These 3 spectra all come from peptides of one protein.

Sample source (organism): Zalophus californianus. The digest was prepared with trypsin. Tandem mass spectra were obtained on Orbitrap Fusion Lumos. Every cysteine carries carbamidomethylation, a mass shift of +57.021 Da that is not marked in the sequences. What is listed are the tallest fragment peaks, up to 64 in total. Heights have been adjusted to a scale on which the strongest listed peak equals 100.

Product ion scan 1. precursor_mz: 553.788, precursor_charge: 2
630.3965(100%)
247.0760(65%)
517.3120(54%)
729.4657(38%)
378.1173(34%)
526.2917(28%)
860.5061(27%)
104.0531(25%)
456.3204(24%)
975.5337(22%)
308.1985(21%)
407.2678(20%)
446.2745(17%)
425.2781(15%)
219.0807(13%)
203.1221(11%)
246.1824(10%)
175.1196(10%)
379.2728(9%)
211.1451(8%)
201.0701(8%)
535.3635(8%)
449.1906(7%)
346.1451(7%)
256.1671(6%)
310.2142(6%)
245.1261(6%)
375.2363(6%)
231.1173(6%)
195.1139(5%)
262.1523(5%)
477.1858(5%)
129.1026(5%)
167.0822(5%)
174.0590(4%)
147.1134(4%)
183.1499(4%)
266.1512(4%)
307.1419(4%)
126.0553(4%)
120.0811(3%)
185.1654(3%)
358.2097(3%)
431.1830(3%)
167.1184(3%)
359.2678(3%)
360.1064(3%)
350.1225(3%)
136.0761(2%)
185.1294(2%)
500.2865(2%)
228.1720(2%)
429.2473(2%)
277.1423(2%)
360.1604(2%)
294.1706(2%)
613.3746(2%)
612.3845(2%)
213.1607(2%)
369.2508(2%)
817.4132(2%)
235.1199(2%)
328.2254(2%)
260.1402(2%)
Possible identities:
1) MDMVIAALSR - 0.99
Assigned peaks:
y1 175.1196
y2 262.1523
y3 375.2363
y4 446.2745
y5 517.3120
y6 630.3965
y7 729.4657
y8 860.5061
y9 975.5337
b2 247.0760
b3 378.1173
b4 477.1858
y2-NH3 245.1261
y3-NH3 358.2097
y4-NH3 429.2473
y5-NH3 500.2865
y6-H2O 612.3845
y6-NH3 613.3746
b3-H2O 360.1064
a2 219.0807
a3 350.1225
a4 449.1906
internal IA 185.1294
internal VI-CO 185.1654
internal MV-CO 203.1221
internal VI 213.1607
internal MV 231.1173
internal IAA 256.1671
internal DMV 346.1451
internal IAAL 369.2508
Imm-M 104.0531

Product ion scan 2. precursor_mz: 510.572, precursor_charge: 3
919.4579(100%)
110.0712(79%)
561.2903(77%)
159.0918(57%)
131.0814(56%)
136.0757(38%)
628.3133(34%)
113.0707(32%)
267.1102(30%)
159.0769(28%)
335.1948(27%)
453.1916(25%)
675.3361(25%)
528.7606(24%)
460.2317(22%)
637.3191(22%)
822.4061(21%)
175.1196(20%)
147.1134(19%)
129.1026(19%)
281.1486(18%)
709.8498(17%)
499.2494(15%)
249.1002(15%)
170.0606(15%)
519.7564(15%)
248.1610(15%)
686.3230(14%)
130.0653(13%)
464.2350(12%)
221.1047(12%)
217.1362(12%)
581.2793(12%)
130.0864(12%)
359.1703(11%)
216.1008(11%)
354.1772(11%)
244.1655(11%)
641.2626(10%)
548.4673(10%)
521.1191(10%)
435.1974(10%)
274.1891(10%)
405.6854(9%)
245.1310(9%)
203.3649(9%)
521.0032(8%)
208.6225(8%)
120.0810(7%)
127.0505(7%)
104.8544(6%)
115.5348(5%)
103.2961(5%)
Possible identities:
1) GTWEHPFNPESTK - 0.99
Assigned peaks:
y1 147.1134
y2 248.1610
y3 335.1948
y4 464.2350
y5 561.2903
y5^2 281.1486
y6 675.3361
y7 822.4061
y8 919.4579
y8^2 460.2317
y9^2 528.7606
y11^2 686.3230
b2 159.0769
y1-H2O 129.1026
y1-NH3 130.0864
y9-H2O^2 519.7564
a2 131.0814
internal PF-CO 217.1362
internal PF 245.1310
internal EH-H2O 249.1002
internal EH 267.1102
internal PFN 359.1703
internal WEH 453.1916
Imm-H 110.0712
Imm-F 120.0810

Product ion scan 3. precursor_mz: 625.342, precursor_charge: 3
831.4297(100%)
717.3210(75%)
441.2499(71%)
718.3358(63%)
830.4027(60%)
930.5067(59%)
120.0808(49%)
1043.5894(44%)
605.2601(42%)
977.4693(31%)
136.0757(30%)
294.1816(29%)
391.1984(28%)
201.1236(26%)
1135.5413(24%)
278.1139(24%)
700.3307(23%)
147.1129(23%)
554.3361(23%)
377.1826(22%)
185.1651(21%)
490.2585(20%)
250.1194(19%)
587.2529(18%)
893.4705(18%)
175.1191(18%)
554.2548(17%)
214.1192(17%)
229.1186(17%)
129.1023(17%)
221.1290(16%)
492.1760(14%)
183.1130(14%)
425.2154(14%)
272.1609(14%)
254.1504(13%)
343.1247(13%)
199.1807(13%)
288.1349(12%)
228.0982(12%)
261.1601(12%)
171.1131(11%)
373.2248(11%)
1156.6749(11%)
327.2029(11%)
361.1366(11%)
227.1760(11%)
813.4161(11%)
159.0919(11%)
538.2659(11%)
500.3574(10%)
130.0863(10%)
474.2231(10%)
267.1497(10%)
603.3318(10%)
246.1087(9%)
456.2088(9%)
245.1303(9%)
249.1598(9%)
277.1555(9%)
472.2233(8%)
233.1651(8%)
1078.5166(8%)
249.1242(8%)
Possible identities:
1) LDSSAMLILVNYIFFK - 0.99
Assigned peaks:
y1 147.1129
y2 294.1816
y3 441.2499
y3^2 221.1290
y4 554.3361
y7 930.5067
y9 1156.6749
b2 229.1186
b5 474.2231
b6 605.2601
b8 831.4297
b10 1043.5894
y1-H2O 129.1023
y1-NH3 130.0863
y2-NH3 277.1555
b5-H2O 456.2088
b6-H2O 587.2529
b7-H2O 700.3307
b8-H2O 813.4161
a2 201.1236
internal LI-CO 199.1807
internal VN 214.1192
internal LI 227.1760
internal SSA-H2O 228.0982
internal IF-CO 233.1651
internal ML 245.1303
internal SSA 246.1087
internal NY-CO 250.1194
internal IF 261.1601
internal NY 278.1139
internal LVN 327.2029
internal DSSA 361.1366
internal VNY 377.1826
internal NYI 391.1984
internal NYIF 538.2659
Imm-F 120.0808
Imm-Y 136.0757

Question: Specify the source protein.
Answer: Corticosteroid-binding globulin (LOC113909702, A0A6J2B4Q0).

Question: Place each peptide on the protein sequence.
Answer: LDSSAMLILVNYIFFK (189-204), GTWEHPFNPESTK (205-217), MDMVIAALSR (273-282).

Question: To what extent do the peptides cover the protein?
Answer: 10% of the protein: 39 of 405 residues.